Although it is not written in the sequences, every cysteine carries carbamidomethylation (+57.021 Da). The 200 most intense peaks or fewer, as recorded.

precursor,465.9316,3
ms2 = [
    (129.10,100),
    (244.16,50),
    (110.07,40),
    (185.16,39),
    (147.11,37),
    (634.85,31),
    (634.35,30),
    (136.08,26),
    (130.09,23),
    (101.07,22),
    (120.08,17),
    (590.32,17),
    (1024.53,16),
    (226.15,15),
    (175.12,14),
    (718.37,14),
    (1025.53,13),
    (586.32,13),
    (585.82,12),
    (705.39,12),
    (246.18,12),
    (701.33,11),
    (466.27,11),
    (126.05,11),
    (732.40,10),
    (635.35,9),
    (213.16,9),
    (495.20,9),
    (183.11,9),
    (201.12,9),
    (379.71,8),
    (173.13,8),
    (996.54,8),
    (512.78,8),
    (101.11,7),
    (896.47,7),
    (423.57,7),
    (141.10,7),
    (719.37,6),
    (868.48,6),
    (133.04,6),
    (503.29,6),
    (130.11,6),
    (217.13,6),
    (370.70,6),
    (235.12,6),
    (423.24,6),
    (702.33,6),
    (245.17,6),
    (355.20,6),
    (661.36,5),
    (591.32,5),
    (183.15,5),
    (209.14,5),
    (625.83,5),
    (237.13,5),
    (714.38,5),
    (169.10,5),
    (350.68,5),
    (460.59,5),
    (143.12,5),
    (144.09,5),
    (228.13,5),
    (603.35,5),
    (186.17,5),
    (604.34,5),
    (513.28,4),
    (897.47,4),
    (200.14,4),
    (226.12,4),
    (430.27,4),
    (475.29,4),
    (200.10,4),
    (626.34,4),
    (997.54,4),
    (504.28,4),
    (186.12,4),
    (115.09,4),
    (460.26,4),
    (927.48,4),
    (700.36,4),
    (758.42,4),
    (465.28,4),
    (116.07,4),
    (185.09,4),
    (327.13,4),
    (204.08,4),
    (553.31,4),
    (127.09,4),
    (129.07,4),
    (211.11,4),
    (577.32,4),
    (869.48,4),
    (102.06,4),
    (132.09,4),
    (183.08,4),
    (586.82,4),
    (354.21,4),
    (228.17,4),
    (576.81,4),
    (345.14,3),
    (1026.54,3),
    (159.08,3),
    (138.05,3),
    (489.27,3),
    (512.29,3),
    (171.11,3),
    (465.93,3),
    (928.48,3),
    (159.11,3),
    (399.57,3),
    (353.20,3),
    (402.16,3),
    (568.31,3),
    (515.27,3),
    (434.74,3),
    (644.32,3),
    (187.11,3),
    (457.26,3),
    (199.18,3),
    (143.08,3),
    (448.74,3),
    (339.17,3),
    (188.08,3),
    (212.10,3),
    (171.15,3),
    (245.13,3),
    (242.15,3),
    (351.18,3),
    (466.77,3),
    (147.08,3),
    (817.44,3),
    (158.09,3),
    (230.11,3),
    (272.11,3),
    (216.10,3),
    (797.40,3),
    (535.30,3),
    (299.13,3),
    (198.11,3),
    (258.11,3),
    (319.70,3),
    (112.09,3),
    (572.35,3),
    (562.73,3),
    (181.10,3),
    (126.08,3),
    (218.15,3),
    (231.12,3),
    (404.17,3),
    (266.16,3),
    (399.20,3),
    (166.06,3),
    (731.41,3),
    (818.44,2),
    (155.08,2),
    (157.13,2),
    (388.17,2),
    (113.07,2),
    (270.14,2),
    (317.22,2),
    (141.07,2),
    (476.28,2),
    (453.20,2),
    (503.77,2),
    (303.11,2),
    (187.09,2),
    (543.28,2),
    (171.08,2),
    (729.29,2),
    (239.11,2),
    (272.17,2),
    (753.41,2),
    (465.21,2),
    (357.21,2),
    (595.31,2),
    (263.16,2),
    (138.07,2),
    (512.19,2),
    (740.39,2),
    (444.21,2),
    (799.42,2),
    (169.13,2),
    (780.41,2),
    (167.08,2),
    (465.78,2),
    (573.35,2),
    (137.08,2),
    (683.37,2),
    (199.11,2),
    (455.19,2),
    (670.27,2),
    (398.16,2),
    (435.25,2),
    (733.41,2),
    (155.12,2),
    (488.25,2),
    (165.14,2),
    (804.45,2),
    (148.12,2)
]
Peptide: KPFNRPQGVQPK (99%)
Modifications: none
Chemical formula: C63H102N20O16
Theoretical neutral mass: 1394.7783 Da
Matched intensity: 38%
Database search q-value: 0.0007
Protein: Tyrosine-protein kinase SYK (SYK, P43405)
Location: 105-116
Taxon: Homo sapiens
Stretches of unproven order: N4-Q7, G8-V9
Explained peaks: {"101.07": "immonium Q", "101.11": "a1", "112.09": "immonium R-NH3", "120.08": "immonium F", "129.10": "y1-H2O", "130.09": "y1-NH3", "130.11": "y1-H2O M+1", "147.11": "y1", "148.12": "y1 M+1", "226.15": "b2", "244.16": "y2", "245.17": "y2 M+1", "354.21": "y3-H2O", "355.20": "y3-NH3", "423.24": "y11^3", "423.57": "y11^3 M+1", "434.74": "b7^2", "435.25": "b7^2 M+1", "460.26": "p-NH3^3", "460.59": "p-NH3^3 M+1", "465.93": "p^3", "512.29": "y9^2", "512.78": "b9^2", "513.28": "b9^2 M+1", "515.27": "int PFNR", "568.31": "b10-NH3^2", "576.81": "b10^2", "577.32": "b10^2 M+1", "585.82": "y10^2", "586.32": "y10^2 M+1", "586.82": "y10^2 M+2", "625.83": "y11-NH3^2", "626.34": "y11-NH3^2 M+1", "634.35": "y11^2", "634.85": "y11^2 M+1", "635.35": "y11^2 M+2", "868.48": "b7", "869.48": "b7 M+1"}

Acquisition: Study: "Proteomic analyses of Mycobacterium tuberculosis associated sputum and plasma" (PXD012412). Species in the dataset: Mycobacterium tuberculosis and Homo sapiens. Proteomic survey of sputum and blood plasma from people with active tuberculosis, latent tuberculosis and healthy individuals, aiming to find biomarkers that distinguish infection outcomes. Recorded for this sample: extract: FASP tryptic digest. The proteins had been digested by trypsin. The peptide ions were fragmented by HCD; the mass spectrometer was Q Exactive.